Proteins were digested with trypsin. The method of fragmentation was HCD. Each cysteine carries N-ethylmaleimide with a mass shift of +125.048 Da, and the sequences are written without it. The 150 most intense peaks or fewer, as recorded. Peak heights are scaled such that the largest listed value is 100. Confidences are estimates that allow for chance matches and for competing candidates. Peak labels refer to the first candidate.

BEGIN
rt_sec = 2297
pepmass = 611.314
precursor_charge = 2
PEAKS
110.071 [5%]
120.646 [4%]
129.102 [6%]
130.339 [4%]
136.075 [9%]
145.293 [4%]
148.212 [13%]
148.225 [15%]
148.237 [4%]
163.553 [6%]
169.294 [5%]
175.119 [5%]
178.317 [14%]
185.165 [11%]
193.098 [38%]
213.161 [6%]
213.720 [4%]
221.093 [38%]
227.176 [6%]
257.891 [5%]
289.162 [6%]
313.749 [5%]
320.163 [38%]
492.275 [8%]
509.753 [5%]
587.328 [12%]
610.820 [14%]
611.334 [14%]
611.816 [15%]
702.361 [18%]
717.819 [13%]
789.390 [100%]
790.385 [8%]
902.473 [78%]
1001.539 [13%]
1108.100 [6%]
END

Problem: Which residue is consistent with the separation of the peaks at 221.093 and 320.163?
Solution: A difference of 99.070 is observed; it matches valine (V), residue mass 99.068.

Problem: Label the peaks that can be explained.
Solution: 789.39 y7 | 902.47 y8 | 193.10 a2 | 221.09 b2 | 320.16 b3 | 702.36 y6 | 1001.54 y9 | 587.33 y5 | 185.17 int. VL-CO | 136.08 imm. Y | 492.28 y9-H2O²⁺ | 213.16 int. VL | 289.16 y2 | 175.12 y1

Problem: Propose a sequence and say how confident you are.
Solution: GYVLSDQAVNR
Confidence in the match: almost certain, 99%
Lower-ranked matches: none in contention

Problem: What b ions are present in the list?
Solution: b2 and b3.